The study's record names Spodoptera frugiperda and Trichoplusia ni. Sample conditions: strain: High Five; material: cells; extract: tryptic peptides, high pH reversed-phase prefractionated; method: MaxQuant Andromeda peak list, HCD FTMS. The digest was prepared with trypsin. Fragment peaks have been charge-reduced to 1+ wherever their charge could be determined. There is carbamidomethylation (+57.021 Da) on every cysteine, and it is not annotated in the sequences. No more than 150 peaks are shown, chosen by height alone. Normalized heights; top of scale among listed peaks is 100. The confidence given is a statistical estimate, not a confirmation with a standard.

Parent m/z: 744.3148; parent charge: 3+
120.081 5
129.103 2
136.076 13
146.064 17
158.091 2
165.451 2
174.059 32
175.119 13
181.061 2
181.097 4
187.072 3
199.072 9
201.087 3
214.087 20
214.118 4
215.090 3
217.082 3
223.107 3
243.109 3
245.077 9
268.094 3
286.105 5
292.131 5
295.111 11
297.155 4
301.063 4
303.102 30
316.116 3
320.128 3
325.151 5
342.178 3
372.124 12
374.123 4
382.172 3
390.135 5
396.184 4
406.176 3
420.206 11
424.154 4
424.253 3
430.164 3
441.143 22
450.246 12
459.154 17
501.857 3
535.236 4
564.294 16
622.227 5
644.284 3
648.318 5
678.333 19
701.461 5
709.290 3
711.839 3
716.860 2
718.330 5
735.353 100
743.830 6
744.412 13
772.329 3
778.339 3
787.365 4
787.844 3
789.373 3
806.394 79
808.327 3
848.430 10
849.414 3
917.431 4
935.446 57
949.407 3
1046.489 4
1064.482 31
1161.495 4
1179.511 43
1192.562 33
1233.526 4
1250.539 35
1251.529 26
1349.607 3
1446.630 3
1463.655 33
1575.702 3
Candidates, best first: {"[Acetyl]-MESSYQGGVADEEAGNNFQR": "near certain, 99%"}
Chemical formula: C91H135N27O37S
Calculated mass: 2229.9233 Da
Mass error: -0.3 ppm
Matched intensity: 72%
Residues whose order the peaks leave open: S4-Q6, F18-Q19
Fragment annotation:
120.081  imm. F
136.076  imm. Y
146.064  a1
158.091  y1-NH3
174.059  b1
175.119  y1
187.072  int AD
199.072  int ES-H2O
201.087  int EA
214.118  int GGV
217.082  int ES
243.109  int QGG
245.077  int DE
292.131  int YQ
303.102  b2
316.116  int ADE
342.178  int QGGV
372.124  b3-H2O
374.123  int DEE
390.135  b3
406.176  int YQGG
450.246  y3
459.154  b4-H2O
564.294  y4
622.227  b5-H2O
678.333  y5
718.330  y6-NH3
735.353  y6
787.365  y15-H2O++
787.844  y15-NH3++
789.373  y7-NH3
806.394  y7
917.431  y8-H2O
935.446  y8
1064.482  y9
1161.495  y10-H2O
1179.511  y10
1233.526  y11-NH3
1250.539  y11
1349.607  y12
1446.630  y14-NH3
1463.655  y14